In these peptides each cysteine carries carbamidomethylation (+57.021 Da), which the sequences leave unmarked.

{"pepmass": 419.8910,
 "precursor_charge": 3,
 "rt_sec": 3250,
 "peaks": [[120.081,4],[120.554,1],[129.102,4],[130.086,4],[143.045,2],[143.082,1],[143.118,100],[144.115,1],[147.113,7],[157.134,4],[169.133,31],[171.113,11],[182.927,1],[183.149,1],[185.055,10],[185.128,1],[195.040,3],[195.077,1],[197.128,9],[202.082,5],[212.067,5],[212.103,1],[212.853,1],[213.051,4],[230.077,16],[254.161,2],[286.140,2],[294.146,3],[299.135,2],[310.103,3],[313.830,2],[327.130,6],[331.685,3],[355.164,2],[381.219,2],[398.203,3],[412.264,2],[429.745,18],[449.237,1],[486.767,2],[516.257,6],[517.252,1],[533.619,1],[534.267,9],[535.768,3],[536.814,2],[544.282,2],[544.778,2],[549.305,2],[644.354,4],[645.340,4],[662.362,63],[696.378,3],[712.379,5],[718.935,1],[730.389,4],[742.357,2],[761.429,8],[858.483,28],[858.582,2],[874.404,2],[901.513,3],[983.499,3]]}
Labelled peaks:
120.08	F immonium
129.10	y1-18
130.09	y1-17
143.12	a2
147.11	y1
169.13	int PV-28
171.11	b2
197.13	int PV
202.08	int DN-28
212.10	int NP
230.08	int DN
254.16	int PR
286.14	b3
327.13	int DNP
331.69	y5^2+
381.22	y6^2+
429.75	y7^2+
486.77	y8^2+
516.26	int PRFD
535.77	y9-17^2+
544.28	y9^2+
544.78	y9^2+ iso1
644.35	y5-18
645.34	y5-17
662.36	y5
712.38	int PVPRFD
761.43	y6
858.48	y7
Candidate sequences:
1. GIDNPVPRFDK | 99%
Modified residues: none
Formula: C56H88N16O17
Mass error: -0.1 ppm
Cleavages seen: 6 of 10
Species: Trichoplusia ni
Neutral mass: 1256.651 Da
Residues the ladder does not order: G1-I2, P7-D10

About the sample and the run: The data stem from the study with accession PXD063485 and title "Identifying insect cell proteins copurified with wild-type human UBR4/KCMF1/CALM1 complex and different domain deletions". The biological material was derived from Trichoplusia ni. Sample details: strain: High Five cells; material: purified recombinant human UBR4/KCMF1/CALM1 complex with copurified insect proteins; extract: HisTrap affinity and size-exclusion purification. Proteolysis: trypsin. Acquired on Orbitrap Exploris 480 with HCD.